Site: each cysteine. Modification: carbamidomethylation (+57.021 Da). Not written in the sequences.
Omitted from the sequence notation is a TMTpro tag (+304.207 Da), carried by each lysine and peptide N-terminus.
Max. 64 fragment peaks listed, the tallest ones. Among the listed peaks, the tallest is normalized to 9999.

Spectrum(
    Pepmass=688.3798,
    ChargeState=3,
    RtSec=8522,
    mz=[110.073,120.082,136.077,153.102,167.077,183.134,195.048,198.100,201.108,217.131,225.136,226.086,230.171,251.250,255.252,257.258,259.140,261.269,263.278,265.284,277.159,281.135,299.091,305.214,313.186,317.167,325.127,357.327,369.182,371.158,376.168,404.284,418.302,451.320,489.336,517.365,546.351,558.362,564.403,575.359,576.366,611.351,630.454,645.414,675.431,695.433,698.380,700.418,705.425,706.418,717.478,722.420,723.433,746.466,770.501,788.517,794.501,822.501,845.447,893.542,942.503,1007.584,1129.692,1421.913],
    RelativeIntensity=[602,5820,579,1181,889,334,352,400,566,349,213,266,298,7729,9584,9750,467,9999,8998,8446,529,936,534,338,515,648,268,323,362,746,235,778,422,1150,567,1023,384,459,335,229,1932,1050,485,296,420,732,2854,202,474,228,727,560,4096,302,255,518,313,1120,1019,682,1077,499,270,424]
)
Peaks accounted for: y1 (451.320), y2 (611.351), y3 (698.380), y4 (845.447), y5 (942.503), b1 (418.302), b2 (489.336), b3 (576.366), b4 (723.433), b5 (822.501), b6 (893.542), b7 (1007.584), b3-H2O (558.362), b4-H2O (705.425), immonium F (120.082), intact tag (305.214)
Interpretation: LASFVANNPFSCK (confidence 99%)
PTMs: only the fixed ones | Backbone bonds with an ion: 12 of 12 | From protein: Condensin complex subunit 1 (Ncapd2, A0A9J7GFE8) | Measured neutral mass: 2062.118 Da

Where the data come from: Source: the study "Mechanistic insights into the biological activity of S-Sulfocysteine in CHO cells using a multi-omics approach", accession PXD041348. organism=Cricetulus griseus. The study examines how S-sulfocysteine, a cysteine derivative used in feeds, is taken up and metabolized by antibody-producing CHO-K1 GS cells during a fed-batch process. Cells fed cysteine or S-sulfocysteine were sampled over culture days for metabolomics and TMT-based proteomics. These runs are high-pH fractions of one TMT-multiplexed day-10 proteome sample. Recorded for this sample: run type: fraction series; strain: CHO-K1 GS; material: cells; extract: tryptic peptides, high pH reversed-phase fraction; fraction: fraction 4. The proteins were cleaved with trypsin. Spectra from timsTOF Pro.